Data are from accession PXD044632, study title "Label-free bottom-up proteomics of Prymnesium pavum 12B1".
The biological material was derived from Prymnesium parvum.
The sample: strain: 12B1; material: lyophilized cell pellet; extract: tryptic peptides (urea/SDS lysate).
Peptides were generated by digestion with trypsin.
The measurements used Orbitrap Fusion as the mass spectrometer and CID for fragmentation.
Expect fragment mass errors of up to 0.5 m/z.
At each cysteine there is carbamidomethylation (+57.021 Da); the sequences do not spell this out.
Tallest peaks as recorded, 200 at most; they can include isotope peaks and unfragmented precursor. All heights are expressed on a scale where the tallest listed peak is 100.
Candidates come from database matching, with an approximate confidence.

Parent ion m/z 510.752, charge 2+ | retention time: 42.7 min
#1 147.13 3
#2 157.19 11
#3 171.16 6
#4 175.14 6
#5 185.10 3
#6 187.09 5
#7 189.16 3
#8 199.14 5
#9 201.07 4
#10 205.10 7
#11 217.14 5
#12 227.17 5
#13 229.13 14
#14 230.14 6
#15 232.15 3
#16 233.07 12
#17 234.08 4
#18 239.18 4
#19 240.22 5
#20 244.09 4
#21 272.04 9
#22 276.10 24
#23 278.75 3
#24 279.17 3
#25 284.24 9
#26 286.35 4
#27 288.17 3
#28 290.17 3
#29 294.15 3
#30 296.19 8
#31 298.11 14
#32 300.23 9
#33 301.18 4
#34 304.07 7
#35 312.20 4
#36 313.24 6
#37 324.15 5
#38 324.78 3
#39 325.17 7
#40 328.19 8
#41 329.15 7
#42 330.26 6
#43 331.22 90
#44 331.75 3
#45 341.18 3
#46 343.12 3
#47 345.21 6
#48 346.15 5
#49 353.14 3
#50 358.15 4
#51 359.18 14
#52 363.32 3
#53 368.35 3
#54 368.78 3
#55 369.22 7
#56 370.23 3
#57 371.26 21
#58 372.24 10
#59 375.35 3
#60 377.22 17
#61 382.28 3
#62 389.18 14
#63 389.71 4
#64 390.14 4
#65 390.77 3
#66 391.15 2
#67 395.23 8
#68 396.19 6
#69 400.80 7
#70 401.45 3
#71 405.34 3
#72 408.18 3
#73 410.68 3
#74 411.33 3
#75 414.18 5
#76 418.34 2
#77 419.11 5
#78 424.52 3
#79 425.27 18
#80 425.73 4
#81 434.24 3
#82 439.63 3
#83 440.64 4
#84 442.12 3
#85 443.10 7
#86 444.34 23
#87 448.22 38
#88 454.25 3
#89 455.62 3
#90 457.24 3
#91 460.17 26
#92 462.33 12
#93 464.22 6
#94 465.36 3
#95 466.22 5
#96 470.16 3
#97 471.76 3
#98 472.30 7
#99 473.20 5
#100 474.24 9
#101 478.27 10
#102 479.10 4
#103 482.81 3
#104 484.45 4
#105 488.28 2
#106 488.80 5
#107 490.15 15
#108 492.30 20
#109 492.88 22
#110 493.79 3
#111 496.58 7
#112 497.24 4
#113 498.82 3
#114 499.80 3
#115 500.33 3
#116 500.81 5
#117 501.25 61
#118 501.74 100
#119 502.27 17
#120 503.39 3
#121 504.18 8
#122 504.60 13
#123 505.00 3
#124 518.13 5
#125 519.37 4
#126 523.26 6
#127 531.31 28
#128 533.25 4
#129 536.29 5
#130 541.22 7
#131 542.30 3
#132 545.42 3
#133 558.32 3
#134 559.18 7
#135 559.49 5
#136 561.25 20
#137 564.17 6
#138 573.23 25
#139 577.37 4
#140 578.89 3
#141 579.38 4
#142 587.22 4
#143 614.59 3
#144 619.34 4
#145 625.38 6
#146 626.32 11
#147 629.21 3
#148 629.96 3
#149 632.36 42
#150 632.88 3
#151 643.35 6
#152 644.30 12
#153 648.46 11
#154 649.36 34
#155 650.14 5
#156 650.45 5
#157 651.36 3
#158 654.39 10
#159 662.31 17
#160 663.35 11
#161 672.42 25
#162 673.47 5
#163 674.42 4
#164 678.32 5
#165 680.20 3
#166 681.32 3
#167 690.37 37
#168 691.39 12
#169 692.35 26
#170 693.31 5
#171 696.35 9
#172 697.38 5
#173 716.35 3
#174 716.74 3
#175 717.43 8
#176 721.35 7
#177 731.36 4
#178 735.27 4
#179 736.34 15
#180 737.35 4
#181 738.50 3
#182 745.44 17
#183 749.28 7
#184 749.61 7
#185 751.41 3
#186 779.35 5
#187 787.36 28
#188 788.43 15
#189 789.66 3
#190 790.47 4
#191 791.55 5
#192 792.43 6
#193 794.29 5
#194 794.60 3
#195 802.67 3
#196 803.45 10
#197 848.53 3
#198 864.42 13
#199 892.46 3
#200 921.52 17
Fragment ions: 147.13 y(1), 157.19 b(2), 272.04 b(3), 331.22 y(3), 341.18 b(4)-H2O, 359.18 b(4), 444.34 y(4), 490.15 b(5), 501.74 parent-H2O++, 531.31 y(5), 662.31 y(6), 672.42 b(7)-H2O, 673.47 b(7)-H2O iso1, 690.37 b(7), 691.39 b(7) iso1, 787.36 b(8), 788.43 b(8) iso1, 864.42 y(8), 921.52 y(9)
Putative peptide: VGDSMSIPSK
Assignment confidence: 99%
Modified residues: none | Intensity explained: 27% | Backbone bonds with an ion: 9 of 9 | Protein: Uncharacterized protein (AB1Y20_018329, A0AB34JNJ6) | Residues: 209-218 | Organism: Prymnesium parvum | Neutral mass: 1019.489 Da | Order taken from the database: none